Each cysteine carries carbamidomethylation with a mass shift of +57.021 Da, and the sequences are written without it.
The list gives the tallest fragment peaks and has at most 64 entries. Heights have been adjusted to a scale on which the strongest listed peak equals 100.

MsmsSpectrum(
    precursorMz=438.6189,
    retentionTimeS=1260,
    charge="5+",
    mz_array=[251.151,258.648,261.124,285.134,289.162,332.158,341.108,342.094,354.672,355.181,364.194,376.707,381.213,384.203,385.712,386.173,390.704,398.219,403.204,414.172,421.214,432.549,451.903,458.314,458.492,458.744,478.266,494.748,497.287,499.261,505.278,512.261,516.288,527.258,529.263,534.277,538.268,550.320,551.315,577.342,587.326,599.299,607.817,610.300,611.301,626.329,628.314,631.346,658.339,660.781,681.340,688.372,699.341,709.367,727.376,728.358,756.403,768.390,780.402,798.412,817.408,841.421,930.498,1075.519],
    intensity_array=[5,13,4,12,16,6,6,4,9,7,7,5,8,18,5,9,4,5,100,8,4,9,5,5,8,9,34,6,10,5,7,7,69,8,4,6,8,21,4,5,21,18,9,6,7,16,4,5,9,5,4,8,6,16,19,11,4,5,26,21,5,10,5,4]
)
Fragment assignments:
381.21,y(3)
478.27,y(4)
577.34,y(5)
512.26,y(13)(3+)
341.11,b(3)-H2O
342.09,b(3)-NH3
660.78,b(12)-NH3(2+)
Best candidate: QDDPAKPGHFDEFKVPYAK
Match probability: 60%
Close rivals: none close
Neutral mass: 2188.058 Da
Apparently also in the isolation window: VFHIETALNNR, charge 3, m/z 438.57; its peaks: y(2) 289.16, b(3) 384.20, y(3) 403.20, b(4) 497.29, y(4) 516.29, y(5) 587.33, b(5) 626.33, y(6) 688.37, b(6) 727.38, b(7) 798.41, y(8) 930.50

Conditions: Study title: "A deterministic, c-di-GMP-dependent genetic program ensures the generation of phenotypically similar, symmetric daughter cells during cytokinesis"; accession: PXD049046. The sample analysed here came from Myxococcus xanthus. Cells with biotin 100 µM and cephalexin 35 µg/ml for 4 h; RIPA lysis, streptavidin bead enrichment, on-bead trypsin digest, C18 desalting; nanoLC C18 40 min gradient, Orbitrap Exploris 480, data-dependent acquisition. Recorded for this sample: material: cells; treatment: biotin 100 µM and cephalexin 35 µg/ml; time: 4 h; medium: 1% CTT liquid medium; extract: streptavidin enrichment of biotinylated proteins, on-bead tryptic digest. The peptides result from digestion with trypsin. MS instrument: Orbitrap Exploris 480 | fragmentation: HCD.